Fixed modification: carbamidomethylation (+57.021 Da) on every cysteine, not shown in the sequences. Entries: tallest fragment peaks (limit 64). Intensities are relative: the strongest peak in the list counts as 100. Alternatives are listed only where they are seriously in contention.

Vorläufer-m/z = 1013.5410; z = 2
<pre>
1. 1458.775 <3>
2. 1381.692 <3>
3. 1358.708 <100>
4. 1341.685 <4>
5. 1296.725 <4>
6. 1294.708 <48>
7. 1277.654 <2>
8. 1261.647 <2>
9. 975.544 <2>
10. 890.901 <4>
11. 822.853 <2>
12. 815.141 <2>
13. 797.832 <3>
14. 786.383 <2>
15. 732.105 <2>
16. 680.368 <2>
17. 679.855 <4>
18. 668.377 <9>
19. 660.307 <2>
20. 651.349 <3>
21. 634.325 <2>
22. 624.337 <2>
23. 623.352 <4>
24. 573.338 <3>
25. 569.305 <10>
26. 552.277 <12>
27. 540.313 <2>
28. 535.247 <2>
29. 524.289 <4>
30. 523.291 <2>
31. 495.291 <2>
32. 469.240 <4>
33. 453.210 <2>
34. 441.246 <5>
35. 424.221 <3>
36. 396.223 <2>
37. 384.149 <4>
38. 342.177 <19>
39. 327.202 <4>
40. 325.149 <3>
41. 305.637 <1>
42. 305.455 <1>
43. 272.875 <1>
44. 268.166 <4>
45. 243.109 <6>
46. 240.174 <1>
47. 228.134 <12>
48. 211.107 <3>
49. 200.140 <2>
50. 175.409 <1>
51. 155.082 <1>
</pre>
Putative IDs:
1. VQVNQVPGGM[+15.9949]ISNLANQLK (confidence 0.90)
Modified residues: oxidation on M10
Chemical formula: C86H148N26O28S
Precursor mass error: -0.1 ppm
Bonds covered: 7 of 18
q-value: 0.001
Precursor neutral mass: 2025.067 Da
Peak labels: y13 = 1358.71, y13-CH4SO = 1294.71, int(QVN) = 342.18, b2 = 228.13, b5-NH3 = 552.28, b5 = 569.31, b6 = 668.38, int(NQ) = 243.11, b4 = 441.25, b3 = 327.20, y13^2 = 679.86, y13-NH3 = 1341.69, b2-NH3 = 211.11, b6-NH3 = 651.35, b4-NH3 = 424.22, y5 = 573.34, a2 = 200.14, y12 = 1261.65, y13^2 isotope = 680.37, int(PG) = 155.08

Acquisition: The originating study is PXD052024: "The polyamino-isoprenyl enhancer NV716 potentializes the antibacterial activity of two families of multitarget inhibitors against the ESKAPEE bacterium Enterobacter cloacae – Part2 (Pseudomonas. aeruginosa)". Sample origin: Pseudomonas aeruginosa BWHPSA046. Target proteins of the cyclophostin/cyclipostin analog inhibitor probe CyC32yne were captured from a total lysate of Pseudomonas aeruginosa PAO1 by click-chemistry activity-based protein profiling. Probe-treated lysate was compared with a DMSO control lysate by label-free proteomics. Sample details: strain: PAO1; material: total cell lysate; extract: streptavidin enrichment of desthiobiotin-clicked proteins. Enzyme: trypsin. Instrument: Q Exactive Plus. The software merged each recognised isotope cluster into one peak at charge 1.